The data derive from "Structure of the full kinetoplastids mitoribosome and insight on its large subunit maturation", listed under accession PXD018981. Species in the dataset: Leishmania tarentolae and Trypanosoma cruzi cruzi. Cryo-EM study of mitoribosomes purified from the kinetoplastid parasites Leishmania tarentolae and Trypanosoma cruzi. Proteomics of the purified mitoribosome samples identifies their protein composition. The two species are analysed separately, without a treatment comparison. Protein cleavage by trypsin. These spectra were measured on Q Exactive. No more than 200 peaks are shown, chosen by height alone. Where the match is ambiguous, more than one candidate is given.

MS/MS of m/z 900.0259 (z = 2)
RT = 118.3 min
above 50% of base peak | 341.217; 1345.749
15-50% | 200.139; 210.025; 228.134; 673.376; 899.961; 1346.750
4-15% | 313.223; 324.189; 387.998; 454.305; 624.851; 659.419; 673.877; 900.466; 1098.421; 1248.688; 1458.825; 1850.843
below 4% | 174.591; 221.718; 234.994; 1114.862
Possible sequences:
1. NLLLPPTYLDKGSIVR: 90%
Modifications: none
Molecular formula: C83H139N21O23
Theoretical neutral mass: 1798.0353 Da
Matched intensity: 75%
Bond coverage: 5 of 15
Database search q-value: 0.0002
Order not shown by the fragments: N1-L2, P6-D10, K11-R16
What each peak is: y12 1345.749, b3 341.217, y12^2 673.376, b2 228.134, y12 M+1 1346.750, a2 200.139, y6 659.419, y11 1248.688, y13 1458.825, a3 313.223, y12^2 M+1 673.877, b3-17 324.189, y11^2 624.851, b4 454.305